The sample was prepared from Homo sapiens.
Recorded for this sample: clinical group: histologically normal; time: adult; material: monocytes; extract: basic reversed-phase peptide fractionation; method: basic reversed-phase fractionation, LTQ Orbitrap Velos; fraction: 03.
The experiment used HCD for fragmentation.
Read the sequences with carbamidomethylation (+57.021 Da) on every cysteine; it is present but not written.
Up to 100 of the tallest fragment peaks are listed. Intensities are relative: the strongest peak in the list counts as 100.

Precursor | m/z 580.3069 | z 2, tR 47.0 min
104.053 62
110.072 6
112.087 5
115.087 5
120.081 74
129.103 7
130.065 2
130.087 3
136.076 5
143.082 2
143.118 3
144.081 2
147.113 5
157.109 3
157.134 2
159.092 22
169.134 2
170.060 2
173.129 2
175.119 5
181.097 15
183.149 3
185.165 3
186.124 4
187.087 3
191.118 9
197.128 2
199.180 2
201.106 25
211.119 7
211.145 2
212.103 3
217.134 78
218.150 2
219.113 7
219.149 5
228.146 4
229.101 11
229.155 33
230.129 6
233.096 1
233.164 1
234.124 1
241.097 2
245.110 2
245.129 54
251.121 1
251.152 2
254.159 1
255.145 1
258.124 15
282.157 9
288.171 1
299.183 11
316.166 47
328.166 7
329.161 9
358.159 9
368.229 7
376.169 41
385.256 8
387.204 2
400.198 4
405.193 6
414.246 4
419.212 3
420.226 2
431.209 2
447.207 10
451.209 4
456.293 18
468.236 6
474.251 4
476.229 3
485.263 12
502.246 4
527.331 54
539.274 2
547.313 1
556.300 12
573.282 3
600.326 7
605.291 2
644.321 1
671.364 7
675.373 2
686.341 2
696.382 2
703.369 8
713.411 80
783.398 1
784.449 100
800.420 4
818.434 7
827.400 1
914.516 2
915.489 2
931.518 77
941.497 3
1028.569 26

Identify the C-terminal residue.
Leucine or isoleucine, symbol L/I.

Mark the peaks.
y2 +PI 229.16
y3 +R 385.26
y4 +A 456.29
y5 +A 527.33
y6 +W 713.41
y7 +A 784.45
y8 +F 931.52
y9 +P 1028.57
b2 +MP 229.10
b3 +F 376.17
b4 +A 447.21
y2-H2O 211.15
y3-NH3 368.23
y6-NH3 696.38
b3-H2O 358.16
a2 201.11
a4 419.21
AA-CO internal 115.09
AA internal 143.08
FA-CO internal 191.12
PF-CO internal 217.13
FA internal 219.11
AR internal 228.15
AW-CO internal 230.13
PF internal 245.13
AW internal 258.12
AAR internal 299.18
PFA internal 316.17
AWA internal 329.16
AWAA internal 400.20
FAW internal 405.19
FAWA internal 476.23
WAAR internal 485.26
PFAW internal 502.25
PFAWA internal 573.28
PFAWAA internal 644.32
imm(M) 104.05
imm(R-NH3) 112.09
imm(F) 120.08
imm(W) 159.09

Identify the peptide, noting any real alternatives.
MPFAWAARPI - secure

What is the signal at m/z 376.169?
The ion at m/z 376.169 is b3, corresponding to the first 3 residues (MPF), charge 1+.

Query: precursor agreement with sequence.
Calculated m/z: 580.3077; error: -1.4 ppm.